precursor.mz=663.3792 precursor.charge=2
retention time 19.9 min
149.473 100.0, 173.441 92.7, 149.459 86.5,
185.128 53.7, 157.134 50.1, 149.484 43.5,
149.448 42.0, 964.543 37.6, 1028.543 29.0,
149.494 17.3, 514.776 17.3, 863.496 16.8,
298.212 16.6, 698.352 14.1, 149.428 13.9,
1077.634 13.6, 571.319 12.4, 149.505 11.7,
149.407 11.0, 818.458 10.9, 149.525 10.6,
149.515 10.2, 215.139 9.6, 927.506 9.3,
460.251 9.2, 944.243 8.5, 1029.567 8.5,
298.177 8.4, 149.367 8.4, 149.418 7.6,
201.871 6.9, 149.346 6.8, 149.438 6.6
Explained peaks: 698.352 = y5, 927.506 = y7 +TK, 1028.543 = y8 +T, 514.776 = y8++, 571.319 = y9++ +I, 185.128 = b2 +AL, 298.212 = b3 +I, 863.496 = y7-CH4SO, 964.543 = y8-CH4SO, 1077.634 = y9-CH4SO, 157.134 = a2
Peptide: ALITTKEM(+15.99)FKK
Certainty: highly likely, 90%
Formula: C60H104N14O17S
Monoisotopic mass: 1324.7425 Da
Share of listed intensity explained: 34%
Cleavages seen: 4 of 10
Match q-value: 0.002
Protein's organism: Clostridioides difficile
Neutral mass: 1324.744 Da
Stretches of unproven order: A1-L2, T5-K6, E7-K11

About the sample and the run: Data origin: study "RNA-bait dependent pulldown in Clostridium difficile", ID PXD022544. Source species: Clostridioides difficile 630. Recorded for this sample: strain: 630; material: cell lysate; extract: RNA-bait pull-down eluate (streptavidin beads). The proteins had been digested by trypsin. Setup: Orbitrap Fusion, HCD.